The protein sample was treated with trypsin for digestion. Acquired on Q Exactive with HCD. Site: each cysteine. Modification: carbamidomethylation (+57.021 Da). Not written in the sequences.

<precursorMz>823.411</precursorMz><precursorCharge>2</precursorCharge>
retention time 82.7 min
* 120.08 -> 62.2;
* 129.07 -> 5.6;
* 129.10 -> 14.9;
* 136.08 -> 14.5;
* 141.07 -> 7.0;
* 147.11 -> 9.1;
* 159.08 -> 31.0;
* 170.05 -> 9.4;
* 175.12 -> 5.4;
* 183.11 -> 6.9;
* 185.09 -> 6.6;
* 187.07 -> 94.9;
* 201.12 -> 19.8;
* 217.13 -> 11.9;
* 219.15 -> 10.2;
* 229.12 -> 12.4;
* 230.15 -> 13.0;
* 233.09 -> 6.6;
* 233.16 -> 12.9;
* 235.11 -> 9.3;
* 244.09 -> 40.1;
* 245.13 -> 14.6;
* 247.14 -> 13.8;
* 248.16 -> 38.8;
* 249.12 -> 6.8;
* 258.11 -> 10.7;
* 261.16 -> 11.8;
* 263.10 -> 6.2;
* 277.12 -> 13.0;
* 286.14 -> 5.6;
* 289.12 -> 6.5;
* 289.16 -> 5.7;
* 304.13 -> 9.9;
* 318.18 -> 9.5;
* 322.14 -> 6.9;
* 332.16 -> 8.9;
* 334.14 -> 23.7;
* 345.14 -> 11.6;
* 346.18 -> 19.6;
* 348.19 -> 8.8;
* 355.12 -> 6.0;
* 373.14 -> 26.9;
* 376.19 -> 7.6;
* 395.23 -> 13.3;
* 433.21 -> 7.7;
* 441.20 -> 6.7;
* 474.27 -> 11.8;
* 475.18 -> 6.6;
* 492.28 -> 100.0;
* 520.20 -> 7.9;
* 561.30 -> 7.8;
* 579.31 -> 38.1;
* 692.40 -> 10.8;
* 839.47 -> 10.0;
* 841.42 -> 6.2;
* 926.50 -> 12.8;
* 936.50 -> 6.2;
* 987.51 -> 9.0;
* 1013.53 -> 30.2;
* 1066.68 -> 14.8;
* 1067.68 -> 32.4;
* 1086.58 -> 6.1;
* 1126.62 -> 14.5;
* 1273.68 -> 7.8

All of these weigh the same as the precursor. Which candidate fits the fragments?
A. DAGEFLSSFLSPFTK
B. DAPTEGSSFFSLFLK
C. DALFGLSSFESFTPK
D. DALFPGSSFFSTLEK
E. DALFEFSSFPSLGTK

Answer: A
In terms of matched b and y ions, the counts are 15 for A, 2 for B, 4 for C, 2 for D and 3 for E.

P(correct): 99%
Fragment matches: immonium F = 120.08 | internal-AG = 129.07 | y(1)-H2O = 129.10 | y(1) = 147.11 | a(2) = 159.08 | internal-LS-H2O = 183.11 | internal-SP = 185.09 | b(2) = 187.07 | internal-LS = 201.12 | internal-PF-CO = 217.13 | y(2)-H2O = 230.15 | internal-FL-CO = 233.16 | internal-SF = 235.11 | b(3) = 244.09 | internal-PF = 245.13 | y(2) = 248.16 | internal-FT = 249.12 | internal-AGE = 258.11 | internal-FL = 261.16 | internal-EF = 277.12 | internal-SSF-H2O = 304.13 | internal-SSF = 322.14 | internal-SPF = 332.16 | internal-GEF = 334.14 | a(4) = 345.14 | internal-PFT = 346.18 | internal-FLS = 348.19 | b(4)-H2O = 355.12 | b(4) = 373.14 | y(3) = 395.23 | y(4)-H2O = 474.27 | y(4) = 492.28 | b(5) = 520.20 | y(5)-H2O = 561.30 | y(5) = 579.31 | y(6) = 692.40 | y(7) = 839.47 | y(8) = 926.50 | y(9) = 1013.53 | y(10) = 1126.62 | y(11) = 1273.68